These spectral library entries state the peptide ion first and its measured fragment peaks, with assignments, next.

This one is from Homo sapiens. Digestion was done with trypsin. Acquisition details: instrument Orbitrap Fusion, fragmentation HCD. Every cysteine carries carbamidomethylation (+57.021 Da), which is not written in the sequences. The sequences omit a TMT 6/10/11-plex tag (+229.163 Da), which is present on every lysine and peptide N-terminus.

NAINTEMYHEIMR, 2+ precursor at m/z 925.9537
[102.884,14] [102.939,12] [110.071,40] [imm. H]
[136.075,15] [imm. Y] [138.054,13] [173.461,35]
[175.119,58] [y1] [176.159,9] [183.149,13]
[227.102,13] [230.170,100] [tag ion] [248.181,67]
[300.155,9] [329.237,9] [344.213,54] [b1]
[376.276,44] [387.254,28] [a2] [415.250,73] [b2]
[419.243,22] [y3] [489.361,20] [500.339,10] [a3]
[507.315,11] [528.334,24] [b3] [642.377,22] [b4]
[652.320,24] [b9^2] [654.382,10] [685.344,13] [y5]
[702.842,18] [716.840,58] [b10^2] [743.425,13] [b5]
[773.383,18] [b11^2] [828.375,9] [848.409,16] [y6]
[862.454,15] [872.466,30] [b6] [877.515,10]
[880.701,17] [881.041,19] [894.455,17]
[903.945,15] [912.176,13] [916.953,29] [precursor-H2O^2]
[917.447,84] [precursor-NH3^2] [972.561,26] [979.445,27] [y7]
[1003.510,33] [b7] [1108.489,17] [y8] [1166.568,49] [b8]
[1194.513,10] [1209.536,22] [y9] [1303.623,16] [b9]
[1306.553,15] [y10-NH3] [1321.050,12] [1323.583,63] [y10]
[1432.676,14] [b10] [1436.667,43] [y11] [1507.699,35] [y12]
[1522.684,10] [1621.752,24] [1676.774,20]
[1678.756,17] [1692.785,18] [1693.783,83]
[1696.791,79]
Estimated confidence: 90%